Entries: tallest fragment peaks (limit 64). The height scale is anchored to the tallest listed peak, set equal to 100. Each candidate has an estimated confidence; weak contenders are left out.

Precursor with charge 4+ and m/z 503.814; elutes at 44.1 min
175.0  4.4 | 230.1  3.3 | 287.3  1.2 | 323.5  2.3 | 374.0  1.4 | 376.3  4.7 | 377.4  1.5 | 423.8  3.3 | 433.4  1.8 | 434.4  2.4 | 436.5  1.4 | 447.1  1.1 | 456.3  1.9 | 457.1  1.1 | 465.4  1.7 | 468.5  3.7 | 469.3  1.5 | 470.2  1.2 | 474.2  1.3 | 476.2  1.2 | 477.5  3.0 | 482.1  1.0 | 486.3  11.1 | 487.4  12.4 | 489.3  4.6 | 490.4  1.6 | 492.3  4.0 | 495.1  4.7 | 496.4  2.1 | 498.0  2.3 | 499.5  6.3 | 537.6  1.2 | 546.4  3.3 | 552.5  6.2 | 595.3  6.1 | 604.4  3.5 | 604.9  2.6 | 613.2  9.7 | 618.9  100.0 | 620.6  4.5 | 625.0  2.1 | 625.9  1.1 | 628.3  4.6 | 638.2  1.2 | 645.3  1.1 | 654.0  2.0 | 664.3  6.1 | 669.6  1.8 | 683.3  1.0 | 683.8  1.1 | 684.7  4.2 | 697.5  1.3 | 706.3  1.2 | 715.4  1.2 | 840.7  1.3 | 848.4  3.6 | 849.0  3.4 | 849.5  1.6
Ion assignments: 618.9 b4; 487.4 b3-H2O; 376.3 y1; 489.3 y2; 604.4 y6++; 434.4 b2; 654.0 y7++; 490.4 y2 isotope; 377.4 y1 isotope
Peptide call: (tmt)-FGANSVLK(tmt)PEIK(tmt) + a sodium ion in place of a proton (+21.982 Da) (site open)
Match probability: 70%
Other possibilities: something unlisted 30%
Measured neutral mass: 2011.227 Da

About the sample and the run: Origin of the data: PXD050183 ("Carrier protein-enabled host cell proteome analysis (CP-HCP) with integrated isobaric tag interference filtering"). The sample was sourced from Escherichia coli. Peptides were produced with trypsin as the protease. Instrument: Orbitrap Fusion, CID. MS2 resolution: low (0.5 m/z tolerance).